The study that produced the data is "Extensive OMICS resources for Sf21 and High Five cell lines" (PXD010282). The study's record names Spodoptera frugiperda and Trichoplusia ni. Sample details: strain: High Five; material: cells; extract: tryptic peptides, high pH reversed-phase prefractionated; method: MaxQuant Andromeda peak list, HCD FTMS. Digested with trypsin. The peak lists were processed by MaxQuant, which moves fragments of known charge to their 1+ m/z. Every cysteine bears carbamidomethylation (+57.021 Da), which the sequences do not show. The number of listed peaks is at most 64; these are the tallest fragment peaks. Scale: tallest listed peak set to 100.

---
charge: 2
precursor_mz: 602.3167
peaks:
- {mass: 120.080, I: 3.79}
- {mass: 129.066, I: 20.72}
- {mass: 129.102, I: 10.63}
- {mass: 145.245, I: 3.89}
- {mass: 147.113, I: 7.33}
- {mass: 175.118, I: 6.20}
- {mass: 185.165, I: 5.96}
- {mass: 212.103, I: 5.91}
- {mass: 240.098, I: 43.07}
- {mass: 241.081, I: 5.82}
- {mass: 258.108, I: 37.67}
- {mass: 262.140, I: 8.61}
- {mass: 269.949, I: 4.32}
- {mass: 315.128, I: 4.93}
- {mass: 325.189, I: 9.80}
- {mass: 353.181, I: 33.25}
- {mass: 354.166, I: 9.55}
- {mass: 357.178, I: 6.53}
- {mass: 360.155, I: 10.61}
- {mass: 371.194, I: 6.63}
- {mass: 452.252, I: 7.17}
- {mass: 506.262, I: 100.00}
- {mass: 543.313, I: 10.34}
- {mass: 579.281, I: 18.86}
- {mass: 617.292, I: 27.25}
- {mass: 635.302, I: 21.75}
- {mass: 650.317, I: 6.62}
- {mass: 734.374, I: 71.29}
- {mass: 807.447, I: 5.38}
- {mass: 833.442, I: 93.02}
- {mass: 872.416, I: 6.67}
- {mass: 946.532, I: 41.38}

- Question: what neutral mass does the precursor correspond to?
  1202.619 Da, i.e. (m/z − 1.00728) × 2.

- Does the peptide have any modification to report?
  Modifications to report: none.

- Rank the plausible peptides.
  EQIVVEPFDK
Certainty: 0.99
Competing matches: -

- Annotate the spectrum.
  m/z 120.080: immonium F
m/z 129.102: y1-18
m/z 147.113: y1
m/z 240.098: b2-18
m/z 241.081: b2-17
m/z 258.108: b2
m/z 262.140: y2
m/z 353.181: b3-18
m/z 354.166: b3-17
m/z 360.155: internal PFD
m/z 371.194: b3
m/z 452.252: b4-18
m/z 506.262: y4
m/z 617.292: y5-18
m/z 635.302: y5
m/z 734.374: y6
m/z 833.442: y7
m/z 946.532: y8

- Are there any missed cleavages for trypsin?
  No missed sites.